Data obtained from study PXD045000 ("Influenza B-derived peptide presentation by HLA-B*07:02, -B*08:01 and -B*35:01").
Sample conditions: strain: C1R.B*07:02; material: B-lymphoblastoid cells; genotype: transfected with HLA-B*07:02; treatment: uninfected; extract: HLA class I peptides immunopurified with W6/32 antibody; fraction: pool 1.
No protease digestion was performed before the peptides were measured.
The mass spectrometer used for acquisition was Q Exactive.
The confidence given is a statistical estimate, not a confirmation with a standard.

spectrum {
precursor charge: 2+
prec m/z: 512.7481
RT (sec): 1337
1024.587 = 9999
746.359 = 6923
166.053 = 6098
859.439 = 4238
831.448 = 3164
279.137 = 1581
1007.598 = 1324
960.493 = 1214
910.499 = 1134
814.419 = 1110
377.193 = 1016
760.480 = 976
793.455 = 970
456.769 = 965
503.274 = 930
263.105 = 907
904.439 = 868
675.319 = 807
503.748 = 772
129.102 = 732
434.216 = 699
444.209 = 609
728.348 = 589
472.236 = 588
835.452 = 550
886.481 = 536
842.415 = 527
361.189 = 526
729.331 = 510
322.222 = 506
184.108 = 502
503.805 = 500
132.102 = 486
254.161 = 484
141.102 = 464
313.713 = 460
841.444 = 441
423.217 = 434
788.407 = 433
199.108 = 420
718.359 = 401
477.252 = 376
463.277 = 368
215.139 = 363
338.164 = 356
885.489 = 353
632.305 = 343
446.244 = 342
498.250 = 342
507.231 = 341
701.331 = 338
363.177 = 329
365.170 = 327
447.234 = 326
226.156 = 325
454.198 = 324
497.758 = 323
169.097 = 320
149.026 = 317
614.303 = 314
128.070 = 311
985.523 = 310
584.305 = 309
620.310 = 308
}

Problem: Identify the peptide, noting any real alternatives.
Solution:
1) APAHGPTNIM(+15.99) | 99%

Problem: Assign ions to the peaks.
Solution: 166.05 (y1) | 279.14 (y2) | 169.10 (b2) | 377.19 (b4) | 434.22 (b5) | 746.36 (b8) | 859.44 (b9) | 215.14 (y2-CH4SO) | 584.31 (y6-CH4SO) | 614.30 (b7-H2O) | 728.35 (b8-H2O) | 729.33 (b8-NH3) | 365.17 (b8-NH3^2+) | 842.42 (b9-NH3) | 141.10 (a2) | 718.36 (a8) | 831.45 (a9) | 363.18 (PAHG internal)

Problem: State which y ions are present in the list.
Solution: y1 and y2.

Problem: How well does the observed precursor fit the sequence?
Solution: Taking 512.7477 as the calculated m/z, the error equals +0.9 ppm.

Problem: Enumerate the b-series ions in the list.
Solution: b2, b4, b5, b8 and b9.

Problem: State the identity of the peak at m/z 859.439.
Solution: For m/z 859.439, the assignment is b9: the first 9 residues (APAHGPTNI), charge 1+.